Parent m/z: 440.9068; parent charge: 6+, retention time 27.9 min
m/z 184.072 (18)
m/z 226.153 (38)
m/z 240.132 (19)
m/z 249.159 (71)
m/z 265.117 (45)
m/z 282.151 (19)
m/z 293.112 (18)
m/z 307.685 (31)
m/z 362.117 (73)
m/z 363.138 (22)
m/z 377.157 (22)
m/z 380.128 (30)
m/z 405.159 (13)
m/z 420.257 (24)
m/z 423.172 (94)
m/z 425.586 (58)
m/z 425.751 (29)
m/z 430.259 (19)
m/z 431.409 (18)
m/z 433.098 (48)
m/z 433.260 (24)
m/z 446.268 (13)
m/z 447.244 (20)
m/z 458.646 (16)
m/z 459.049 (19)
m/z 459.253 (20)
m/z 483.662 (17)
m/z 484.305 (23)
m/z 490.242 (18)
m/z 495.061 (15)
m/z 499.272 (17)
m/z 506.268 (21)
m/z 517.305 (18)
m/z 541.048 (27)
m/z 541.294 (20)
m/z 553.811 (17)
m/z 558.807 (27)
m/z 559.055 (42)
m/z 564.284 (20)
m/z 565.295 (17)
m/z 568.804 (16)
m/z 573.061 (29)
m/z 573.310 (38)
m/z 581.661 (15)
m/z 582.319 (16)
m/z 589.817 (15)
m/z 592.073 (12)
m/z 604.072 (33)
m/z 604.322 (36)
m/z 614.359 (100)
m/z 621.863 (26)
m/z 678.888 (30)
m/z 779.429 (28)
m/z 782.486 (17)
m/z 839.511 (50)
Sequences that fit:
1) LYEQHLGK(+114.04)SNNFQKPKPAK(+114.04)GK (prob. 20%)
2) LYEQHLGK(+114.04)SNNFQKPKPAKGK(+114.04) (prob. 15%)
Positional isomers that this scan does not fully resolve.
Observed mass: 2639.397 Da
Ion assignments, taking the likeliest candidate: 249.159 [a2], 307.685 [y5 2+], 420.257 [y7 2+], 446.268 [y3], 484.305 [y8 2+], 517.305 [y4], 614.359 [y5], 621.863 [y10 2+], 678.888 [y11 2+], 779.429 [y13 2+], 839.511 [y7]

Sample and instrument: The biological material was derived from Mus musculus. Sample details: material: tibialis anterior muscle (pooled); extract: diGly (K-ε-GG) ubiquitin remnant peptide enrichment. Protease used: trypsin. How were the spectra acquired? On Orbitrap Fusion Lumos, using HCD.